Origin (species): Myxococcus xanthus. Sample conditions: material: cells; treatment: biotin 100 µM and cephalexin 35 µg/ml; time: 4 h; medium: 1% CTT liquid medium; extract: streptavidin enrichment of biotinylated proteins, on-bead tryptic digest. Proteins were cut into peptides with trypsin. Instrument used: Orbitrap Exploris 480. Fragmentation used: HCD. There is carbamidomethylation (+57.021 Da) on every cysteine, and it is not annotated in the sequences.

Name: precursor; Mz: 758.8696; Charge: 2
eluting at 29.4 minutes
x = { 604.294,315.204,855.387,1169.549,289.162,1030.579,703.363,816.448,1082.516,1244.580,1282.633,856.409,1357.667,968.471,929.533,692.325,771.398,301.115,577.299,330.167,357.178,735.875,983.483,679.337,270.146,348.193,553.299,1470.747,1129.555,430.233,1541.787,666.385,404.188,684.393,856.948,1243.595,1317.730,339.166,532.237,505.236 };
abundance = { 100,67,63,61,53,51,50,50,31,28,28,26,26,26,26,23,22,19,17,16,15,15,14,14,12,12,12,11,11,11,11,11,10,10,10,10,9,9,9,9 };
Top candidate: YALSNLYDFDPAK
Posterior probability: 99%
Molecular formula: C71H101N15O22
Calculated monoisotopic mass: 1515.7246 Da
Intensity explained: 35%
Source protein: Isoleucine--tRNA ligase (ileS, A0AAE6FV03)
Protein's organism: Myxococcus xanthus
Measured neutral mass: 1515.725 Da
Annotation: y3 at 315.204 | y4 at 430.233 | y5 at 577.299 | y6 at 692.325 | y7 at 855.387 | y8 at 968.471 | y9 at 1082.516 | y10 at 1169.549 | y11 at 1282.633 | b3 at 348.193 | b5-NH3 at 532.237
Further peaks fit a co-eluting peptide: SLSSLTLLVPSDASK [z=2] - y6 at 604.294 | y7 at 703.363 | y8 at 816.448 | y9 at 929.533 | y10 at 1030.579 | y13 at 1317.730